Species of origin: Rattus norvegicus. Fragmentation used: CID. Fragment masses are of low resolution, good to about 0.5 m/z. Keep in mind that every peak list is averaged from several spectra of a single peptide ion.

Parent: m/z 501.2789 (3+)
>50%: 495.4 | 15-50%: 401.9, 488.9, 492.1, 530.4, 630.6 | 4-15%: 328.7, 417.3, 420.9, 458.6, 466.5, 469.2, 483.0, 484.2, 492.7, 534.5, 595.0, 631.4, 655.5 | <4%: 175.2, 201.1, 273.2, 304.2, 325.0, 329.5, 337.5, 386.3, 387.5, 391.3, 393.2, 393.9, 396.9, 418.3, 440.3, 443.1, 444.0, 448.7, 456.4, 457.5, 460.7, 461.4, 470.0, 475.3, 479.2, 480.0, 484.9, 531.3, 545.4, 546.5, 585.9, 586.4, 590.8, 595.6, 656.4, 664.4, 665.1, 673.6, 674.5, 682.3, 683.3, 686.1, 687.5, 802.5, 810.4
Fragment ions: 175.2 (y1+); 417.3 (y3+); 545.4 (y4+); 674.5 (y5+); 401.9 (y6++); 466.5 (y7++); 530.4 (y8++); 595.0 (y9++); 630.6 (y10++); 420.9 (y10+++); 664.4 (b11++); 534.5 (b9-H2O++); 655.5 (b11-H2O++); 495.4 (parent-H2O+++); 418.3 (y3+ 13C)
Sequence: ELAEKEKEKIER
Match probability: 0.99
Other contenders: nothing close
Calculated monoisotopic mass: 1500.8148 Da
Cleavages seen: 9 of 11
Source protein: Moesin (Msn, O35763)
Location: 331-342
Taxon: Rattus norvegicus
Order not fixed by the main ion series: E1-L2, I10-E11